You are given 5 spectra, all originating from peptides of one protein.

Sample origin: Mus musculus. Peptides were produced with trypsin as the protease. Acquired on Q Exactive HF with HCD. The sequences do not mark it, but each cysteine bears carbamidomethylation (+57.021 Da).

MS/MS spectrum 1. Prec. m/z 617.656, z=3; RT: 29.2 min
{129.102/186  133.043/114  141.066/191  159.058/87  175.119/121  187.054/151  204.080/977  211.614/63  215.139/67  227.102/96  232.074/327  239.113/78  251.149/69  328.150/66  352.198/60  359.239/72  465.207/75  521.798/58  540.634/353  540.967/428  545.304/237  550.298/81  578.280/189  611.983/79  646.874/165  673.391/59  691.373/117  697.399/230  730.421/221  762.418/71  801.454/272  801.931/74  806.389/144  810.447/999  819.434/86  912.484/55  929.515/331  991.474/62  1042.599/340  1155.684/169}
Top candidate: CAPETHLIQAGKGEALR
Probability correct: 99%
Could also be: nothing close
Labelled peaks:
- 810.447: y_15(2+)
- 204.080: a_2
- 540.967: y_15(3+)+i
- 540.634: y_15(3+)
- 1042.599: y_10
- 929.515: y_9
- 232.074: b_2
- 801.454: y_8
- 545.304: y_5
- 697.399: y_13(2+)
- 730.421: y_7
- 1155.684: y_11
- 646.874: y_12(2+)
- 175.119: y_1
- 691.373: internal-PETHLI
- 133.043: a_1
- 227.102: internal-PE
- 611.983: precursor-NH3(3+)
- 239.113: internal-TH
- 465.207: internal-PETH
- 801.931: y_15-NH3(2+)
- 359.239: y_3
- 251.149: internal-HL
- 328.150: internal-PET
- 352.198: internal-THL
- 521.798: y_10(2+)
- 912.484: y_9-NH3

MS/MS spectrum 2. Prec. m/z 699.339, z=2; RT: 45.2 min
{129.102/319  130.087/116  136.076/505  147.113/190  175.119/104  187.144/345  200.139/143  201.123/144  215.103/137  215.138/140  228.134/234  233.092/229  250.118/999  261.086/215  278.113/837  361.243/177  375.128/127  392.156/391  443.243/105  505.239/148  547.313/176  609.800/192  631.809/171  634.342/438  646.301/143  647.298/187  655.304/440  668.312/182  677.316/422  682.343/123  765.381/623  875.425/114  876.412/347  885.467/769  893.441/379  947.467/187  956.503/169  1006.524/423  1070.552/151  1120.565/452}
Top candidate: NYNLQMSGETLK
Probability correct: 99%
Could also be: nothing close
Labelled peaks:
- 250.118: a_2
- 278.113: b_2
- 765.381: y_7
- 136.076: imm Y
- 1120.565: y_10
- 634.342: y_6
- 1006.524: y_9
- 392.156: b_3
- 893.441: y_8
- 876.412: y_8-NH3
- 187.144: internal-TL-CO
- 129.102: y_1-H2O
- 228.134: internal-NL
- 261.086: b_2-NH3
- 147.113: y_1
- 361.243: y_3
- 547.313: y_5
- 505.239: b_4
- 200.139: internal-NL-CO
- 215.138: internal-TL
- 375.128: b_3-NH3
- 130.087: y_1-NH3
- 875.425: y_8-H2O

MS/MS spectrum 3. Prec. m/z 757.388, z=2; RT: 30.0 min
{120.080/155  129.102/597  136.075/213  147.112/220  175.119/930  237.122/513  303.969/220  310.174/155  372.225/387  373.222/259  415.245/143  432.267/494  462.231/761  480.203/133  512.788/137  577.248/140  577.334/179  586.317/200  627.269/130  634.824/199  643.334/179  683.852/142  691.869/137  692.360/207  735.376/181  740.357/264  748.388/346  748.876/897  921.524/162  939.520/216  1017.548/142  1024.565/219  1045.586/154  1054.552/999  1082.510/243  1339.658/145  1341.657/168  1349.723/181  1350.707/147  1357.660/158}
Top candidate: MPNHFLQVDTRR
Probability correct: 99%
Could also be: nothing close
Labelled peaks:
- 175.119: y_1
- 748.876: precursor-NH3(2+)
- 432.267: y_3
- 748.388: precursor-H2O(2+)
- 740.357: b_6
- 1082.510: b_9
- 586.317: y_9(2+)
- 634.824: y_10-NH3(2+)
- 120.080: imm F
- 1339.658: b_11
- 415.245: y_3-NH3
- 1017.548: y_8-NH3
- 691.869: y_11(2+)
- 480.203: b_4
- 627.269: b_5

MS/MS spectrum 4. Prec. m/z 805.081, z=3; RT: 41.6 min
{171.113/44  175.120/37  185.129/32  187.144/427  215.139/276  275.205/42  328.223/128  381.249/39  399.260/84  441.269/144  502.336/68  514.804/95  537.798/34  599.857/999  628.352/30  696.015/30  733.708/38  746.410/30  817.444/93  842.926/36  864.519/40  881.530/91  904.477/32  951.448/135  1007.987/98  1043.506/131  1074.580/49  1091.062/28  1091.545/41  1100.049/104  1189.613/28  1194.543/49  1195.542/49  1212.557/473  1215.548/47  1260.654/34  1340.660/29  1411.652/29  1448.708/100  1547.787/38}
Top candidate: TLLALGCHVGMADEKAEDNLKK
Probability correct: 99%
Could also be: nothing close
Labelled peaks:
- 187.144: a_2
- 215.139: b_2
- 951.448: y_17(2+)
- 1043.506: y_19(2+)
- 328.223: b_3
- 1100.049: y_20(2+)
- 1448.708: y_13
- 1007.987: y_18(2+)
- 817.444: y_7
- 399.260: b_4
- 502.336: y_4
- 1074.580: y_9
- 171.113: internal-LG
- 275.205: y_2
- 1091.545: y_20-NH3(2+)
- 381.249: b_4-H2O
- 733.708: y_20(3+)
- 1547.787: y_14
- 842.926: y_15(2+)
- 1260.654: y_11
- 537.798: y_9(2+)
- 185.129: internal-LA
- 746.410: y_6
- 1189.613: y_10
- 1091.062: y_20-H2O(2+)

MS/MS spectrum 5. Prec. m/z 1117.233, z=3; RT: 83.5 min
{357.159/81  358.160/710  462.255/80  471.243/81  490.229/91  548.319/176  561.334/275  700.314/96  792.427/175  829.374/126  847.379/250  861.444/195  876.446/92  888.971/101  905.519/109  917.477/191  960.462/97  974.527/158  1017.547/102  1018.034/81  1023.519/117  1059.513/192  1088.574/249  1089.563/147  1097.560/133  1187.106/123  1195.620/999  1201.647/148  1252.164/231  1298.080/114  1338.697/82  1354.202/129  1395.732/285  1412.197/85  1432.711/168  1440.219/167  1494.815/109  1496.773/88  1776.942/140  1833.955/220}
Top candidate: DIEIGDGFLPVCSLGPGQVGHLNLGQDVSSLR
Probability correct: 99%
Could also be: nothing close
Labelled peaks:
- 1195.620: y_23(2+)
- 358.160: b_3
- 1395.732: y_13
- 561.334: y_5
- 847.379: b_8
- 1088.574: y_10
- 1252.164: y_24(2+)
- 1833.955: y_18
- 861.444: y_8
- 917.477: y_18(2+)
- 1440.219: y_28(2+)
- 974.527: y_9
- 1201.647: y_11
- 1776.942: y_17
- 1097.560: y_21(2+)
- 1354.202: y_26(2+)
- 829.374: b_8-H2O
- 1187.106: y_23-NH3(2+)
- 1494.815: y_14
- 1017.547: y_20(2+)
- 888.971: y_17(2+)
- 960.462: b_9
- 700.314: b_7
- 1496.773: y_29(2+)
- 1338.697: y_12
- 471.243: b_4
- 357.159: internal-PVC

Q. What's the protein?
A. Ryanodine receptor 1 (Ryr1, E9PZQ0).